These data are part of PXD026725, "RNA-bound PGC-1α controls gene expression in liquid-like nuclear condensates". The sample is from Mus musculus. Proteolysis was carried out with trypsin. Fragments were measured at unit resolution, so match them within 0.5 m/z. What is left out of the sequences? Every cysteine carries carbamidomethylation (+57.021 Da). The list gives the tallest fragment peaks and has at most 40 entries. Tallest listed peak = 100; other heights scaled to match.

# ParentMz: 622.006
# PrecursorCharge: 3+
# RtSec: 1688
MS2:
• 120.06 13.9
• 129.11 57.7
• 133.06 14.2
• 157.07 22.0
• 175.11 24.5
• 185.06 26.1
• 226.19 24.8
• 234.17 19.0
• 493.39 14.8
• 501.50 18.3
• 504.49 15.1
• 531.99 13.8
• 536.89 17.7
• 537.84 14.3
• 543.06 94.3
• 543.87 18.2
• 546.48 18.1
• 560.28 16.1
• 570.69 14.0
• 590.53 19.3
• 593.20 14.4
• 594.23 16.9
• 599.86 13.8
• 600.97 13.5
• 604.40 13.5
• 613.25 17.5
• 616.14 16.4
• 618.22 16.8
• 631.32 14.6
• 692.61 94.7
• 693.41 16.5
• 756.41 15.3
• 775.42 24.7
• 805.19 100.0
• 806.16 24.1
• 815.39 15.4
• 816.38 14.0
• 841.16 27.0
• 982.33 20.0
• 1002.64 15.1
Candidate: SPAPKPSDLRPGDVSGKR
Confidence: 99%
Could also be: none close
Formula: C79H134N26O26
Calculated mass: 1862.9963 Da
Protein match: Caldesmon 1 (Cald1, E9QA15)
Protein positions: 734-751
Taxon: Mus musculus
Order not shown by the fragments: S1-P2, P6-D8, L9-R10, P11-D13, V14-K17
Matched peaks: 805.19 [y15^2+] | 692.61 [y13^2+] | 543.06 [y10^2+] | 185.06 [b2] | 175.11 [y1] | 157.07 [a2 or y1-18] | 546.48 [y5] | 616.14 [prec-18^3+] | 560.28 [b6-18] | 815.39 [y8] | 756.41 [y14^2+] | 593.20 [y17^3+ or b12-18^2+]